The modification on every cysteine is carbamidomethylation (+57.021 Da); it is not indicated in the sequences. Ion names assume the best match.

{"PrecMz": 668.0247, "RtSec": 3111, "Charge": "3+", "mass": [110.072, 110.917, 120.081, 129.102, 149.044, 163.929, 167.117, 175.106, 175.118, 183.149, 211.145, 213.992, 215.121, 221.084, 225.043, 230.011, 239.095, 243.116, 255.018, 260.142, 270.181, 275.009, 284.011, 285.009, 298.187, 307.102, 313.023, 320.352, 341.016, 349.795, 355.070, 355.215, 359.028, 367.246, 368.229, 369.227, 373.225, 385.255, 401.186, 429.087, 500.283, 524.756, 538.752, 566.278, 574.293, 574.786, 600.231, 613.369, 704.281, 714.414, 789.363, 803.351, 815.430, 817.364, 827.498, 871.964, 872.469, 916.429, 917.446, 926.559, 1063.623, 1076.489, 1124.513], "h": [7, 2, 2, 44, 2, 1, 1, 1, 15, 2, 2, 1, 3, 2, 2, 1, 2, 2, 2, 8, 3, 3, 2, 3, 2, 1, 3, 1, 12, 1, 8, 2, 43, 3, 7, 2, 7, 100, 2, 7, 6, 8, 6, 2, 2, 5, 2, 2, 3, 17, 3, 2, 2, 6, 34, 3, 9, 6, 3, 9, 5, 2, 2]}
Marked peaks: 175.118 (y1), 385.255 (y3), 500.283 (y4), 613.369 (y5), 714.414 (y6), 827.498 (y7), 871.964 (y14++), 260.142 (b2), 373.225 (b3), 367.246 (y3-H2O), 368.229 (y3-NH3), 243.116 (b2-NH3), 355.215 (b3-H2O), 183.149 (int(PI-CO)), 211.145 (int(PI)), 110.072 (imm. H), 120.081 (imm. F)
Plausible peptides:
1. MKLSWFNHMLTIDPIR | fairly high
Modifications: none | Residues the ladder does not order: M1-K2, S4-M9, P14-I15

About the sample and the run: Biological source: Homo sapiens. The method of fragmentation was HCD.